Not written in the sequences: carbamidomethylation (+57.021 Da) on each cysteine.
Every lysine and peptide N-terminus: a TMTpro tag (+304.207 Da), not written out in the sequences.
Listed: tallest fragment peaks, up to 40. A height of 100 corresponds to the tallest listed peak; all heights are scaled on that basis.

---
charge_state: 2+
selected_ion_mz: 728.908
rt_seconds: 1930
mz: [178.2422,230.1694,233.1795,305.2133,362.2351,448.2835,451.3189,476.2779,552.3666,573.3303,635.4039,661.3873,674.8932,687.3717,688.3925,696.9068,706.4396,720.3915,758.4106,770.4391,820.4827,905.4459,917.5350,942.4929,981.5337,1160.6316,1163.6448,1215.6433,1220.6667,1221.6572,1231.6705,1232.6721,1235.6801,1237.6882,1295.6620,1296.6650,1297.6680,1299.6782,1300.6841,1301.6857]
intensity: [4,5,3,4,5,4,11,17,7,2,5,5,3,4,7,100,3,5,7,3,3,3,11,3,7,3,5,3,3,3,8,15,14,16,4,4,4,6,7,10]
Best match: GNPNAM[Oxidation]TK
P(correct): 99%
Other possibilities: none
Modified residues: oxidation on M6 | Formula: C49[13C]14H107N13[15N]4O19S | Monoisotopic mass: 1455.8001 Da | Intensity explained: 60% | Protein: Armadillo repeat-containing X-linked protein 4 (ARMCX4, Q5H9R4) | Residues: 422-429 | Species: Homo sapiens | Neutral mass: 1455.801 Da | Order taken from the database: none
Labelled peaks:
- 305.2133: tag ion
- 362.2351: b1
- 448.2835: a2
- 451.3189: y1
- 476.2779: b2
- 552.3666: y2
- 573.3303: b3
- 635.4039: y3-CH4SO
- 687.3717: b4
- 696.9068: prec-CH4SO++
- 706.4396: y4-CH4SO
- 720.3915: prec-NH3++
- 758.4106: b5
- 770.4391: y4
- 820.4827: y5-CH4SO
- 905.4459: b6
- 917.5350: y6-CH4SO
- 942.4929: b7-CH4SO
- 981.5337: y6

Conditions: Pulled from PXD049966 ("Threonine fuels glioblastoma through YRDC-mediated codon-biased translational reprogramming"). The biological source of the sample is Homo sapiens. Digest: trypsin. Which instrument and fragmentation? Orbitrap Fusion Lumos and HCD.